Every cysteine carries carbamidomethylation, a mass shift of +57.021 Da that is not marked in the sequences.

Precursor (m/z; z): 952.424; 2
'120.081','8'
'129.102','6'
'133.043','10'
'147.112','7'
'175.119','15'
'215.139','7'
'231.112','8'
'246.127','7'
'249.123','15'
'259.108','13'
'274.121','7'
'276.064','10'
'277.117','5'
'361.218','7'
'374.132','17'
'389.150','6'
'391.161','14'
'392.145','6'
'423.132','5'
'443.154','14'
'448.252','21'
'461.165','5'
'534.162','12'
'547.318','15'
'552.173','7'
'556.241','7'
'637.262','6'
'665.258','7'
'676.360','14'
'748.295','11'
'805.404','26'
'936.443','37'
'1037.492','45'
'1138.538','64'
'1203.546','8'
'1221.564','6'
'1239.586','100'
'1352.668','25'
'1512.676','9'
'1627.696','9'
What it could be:
  EFDCLTTTMEEVSSVR | near certain, 99%
Modified residues: only the fixed ones
Elemental formula: C78H126N20O31S2
Backbone bonds with an ion: 13 of 15
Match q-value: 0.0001
Protein match: Protein arginine N-methyltransferase PRMT10 (Mp_4g22160, A0AAF6BCI9)
Position in protein: 301-316
Protein's organism: Marchantia polymorpha
Order taken from the database: E1-F2, S14-V15
Peaks accounted for: 120.081 imm F; 133.043 imm C(cam); 175.119 y1; 215.139 int LT; 246.127 int CL-28; 249.123 a2; 259.108 b2-18; 274.121 int CL; 276.064 int DC; 277.117 b2; 361.218 y3; 374.132 b3-18; 389.150 int DCL; 392.145 b3; 423.132 int FDC; 448.252 y4; 534.162 b4-18; 547.318 y5; 552.173 b4; 637.262 a5; 665.258 b5; 676.360 y6; 748.295 b6-18; 805.404 y7; 936.443 y8; 1037.492 y9; 1138.538 y10; 1221.564 y11-18; 1239.586 y11; 1352.668 y12

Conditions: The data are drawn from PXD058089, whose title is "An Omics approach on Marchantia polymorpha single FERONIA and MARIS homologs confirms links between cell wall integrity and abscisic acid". The origin of the sample is Marchantia polymorpha. Experimental condition: run type: fraction series; material: thallus with rhizoids; pooled conditions: Tak-1, Tak-2, Mpfer-1, Mpmri-1; extract: strong cation exchange fractionation; fraction: SCX fraction 6. The protease used was trypsin. Data were collected with HCD fragmentation on Q Exactive Plus.